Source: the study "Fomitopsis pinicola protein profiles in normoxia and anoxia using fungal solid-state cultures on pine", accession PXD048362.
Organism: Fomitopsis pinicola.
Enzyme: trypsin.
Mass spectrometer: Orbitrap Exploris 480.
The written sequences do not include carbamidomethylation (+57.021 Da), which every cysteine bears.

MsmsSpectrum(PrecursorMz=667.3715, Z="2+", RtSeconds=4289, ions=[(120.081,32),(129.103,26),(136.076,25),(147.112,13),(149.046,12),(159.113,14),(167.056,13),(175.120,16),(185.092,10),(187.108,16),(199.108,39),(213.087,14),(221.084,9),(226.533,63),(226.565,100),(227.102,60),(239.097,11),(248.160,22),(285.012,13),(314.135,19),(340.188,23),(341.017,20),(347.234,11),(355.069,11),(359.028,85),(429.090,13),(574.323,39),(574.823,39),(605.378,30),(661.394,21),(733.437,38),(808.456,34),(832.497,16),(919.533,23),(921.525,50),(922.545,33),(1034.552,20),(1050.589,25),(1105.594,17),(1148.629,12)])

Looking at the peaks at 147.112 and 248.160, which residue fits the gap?
Gap of 101.048 observed, consistent with residue mass 101.048 for threonine (T).

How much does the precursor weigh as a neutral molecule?
With 1.00728 as the proton mass, (m/z − 1.00728) × 2 = 1332.728 Da.

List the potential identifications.
VSPELFSNLVTK 99%

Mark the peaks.
ion	m/z
Imm-F	120.081
y1-H2O	129.103
y1	147.112
a2	159.113
b2	187.108
y2	248.160
internal SPE	314.135
internal PEL	340.188
y3	347.234
y10++	574.323
y10++ isotope	574.823
y6	661.394
y7	808.456
y8	921.525
y9	1050.589